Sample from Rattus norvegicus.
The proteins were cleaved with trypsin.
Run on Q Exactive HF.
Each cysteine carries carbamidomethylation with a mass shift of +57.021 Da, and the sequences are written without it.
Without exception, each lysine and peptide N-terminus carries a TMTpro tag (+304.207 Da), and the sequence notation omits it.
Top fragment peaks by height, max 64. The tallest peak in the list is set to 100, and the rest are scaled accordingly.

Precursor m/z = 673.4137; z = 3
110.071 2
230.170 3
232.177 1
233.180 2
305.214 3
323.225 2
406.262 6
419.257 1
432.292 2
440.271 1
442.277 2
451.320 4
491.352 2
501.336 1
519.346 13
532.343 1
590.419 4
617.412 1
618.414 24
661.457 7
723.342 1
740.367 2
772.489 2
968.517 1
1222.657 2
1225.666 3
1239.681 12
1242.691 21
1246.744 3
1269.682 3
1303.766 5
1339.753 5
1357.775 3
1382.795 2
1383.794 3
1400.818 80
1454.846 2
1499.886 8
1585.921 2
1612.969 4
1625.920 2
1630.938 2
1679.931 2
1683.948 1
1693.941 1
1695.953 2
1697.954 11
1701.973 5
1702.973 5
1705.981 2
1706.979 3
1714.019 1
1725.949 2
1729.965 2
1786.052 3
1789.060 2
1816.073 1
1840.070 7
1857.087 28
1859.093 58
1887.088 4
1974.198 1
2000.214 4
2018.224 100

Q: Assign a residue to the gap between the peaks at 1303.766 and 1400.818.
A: Difference 97.052, in line with proline (P) (residue mass 97.053).

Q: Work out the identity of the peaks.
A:
m/z 305.214: cleaved tag
m/z 406.262: b1+
m/z 451.320: y1+
m/z 491.352: a2+
m/z 501.336: b2-H2O+
m/z 519.346: b2+
m/z 590.419: a3+
m/z 618.414: b3+
m/z 661.457: y3+
m/z 772.489: b5+
m/z 1246.744: y9+
m/z 1303.766: y10+
m/z 1339.753: b11-H2O+
m/z 1357.775: b11+
m/z 1382.795: y11-H2O+
m/z 1383.794: y11-NH3+
m/z 1400.818: y11+
m/z 1499.886: y12+
m/z 1612.969: y13+
m/z 2018.224: p+

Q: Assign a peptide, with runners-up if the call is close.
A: TLVPGPTGSSRPLK
Assignment confidence: 99%